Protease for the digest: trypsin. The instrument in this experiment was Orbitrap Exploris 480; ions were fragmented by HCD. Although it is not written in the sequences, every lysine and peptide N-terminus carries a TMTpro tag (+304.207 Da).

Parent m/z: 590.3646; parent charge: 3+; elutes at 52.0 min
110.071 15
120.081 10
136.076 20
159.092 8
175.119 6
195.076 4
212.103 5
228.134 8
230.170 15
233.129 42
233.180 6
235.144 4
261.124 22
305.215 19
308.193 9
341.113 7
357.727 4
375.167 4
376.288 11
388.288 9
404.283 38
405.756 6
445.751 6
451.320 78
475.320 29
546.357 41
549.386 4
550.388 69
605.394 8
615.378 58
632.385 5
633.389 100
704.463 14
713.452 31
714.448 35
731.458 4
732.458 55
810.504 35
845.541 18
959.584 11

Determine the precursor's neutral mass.
1768.072 Da. Working: subtract the proton mass 1.00728 from the m/z, then multiply by 3.

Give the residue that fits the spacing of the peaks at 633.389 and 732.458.
That is a gap of 99.069, so it matches valine (V) (residue mass 99.068).

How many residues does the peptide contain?
11 amino acid residues.

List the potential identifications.
1. VAASVLNPYVK (prob. 99%)

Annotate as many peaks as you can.
136.076 Imm-Y; 212.103 internal NP; 228.134 internal LN; 233.129 internal PY-CO; 261.124 internal PY; 305.215 intact tag; 375.167 internal NPY; 376.288 a1; 404.283 b1; 405.756 y4^2; 451.320 y1; 475.320 b2; 546.357 b3; 550.388 y2; 605.394 a4; 615.378 b4-H2O; 633.389 b4; 704.463 a5; 713.452 y3; 714.448 b5-H2O; 732.458 b5; 810.504 y4; 845.541 b6; 959.584 b7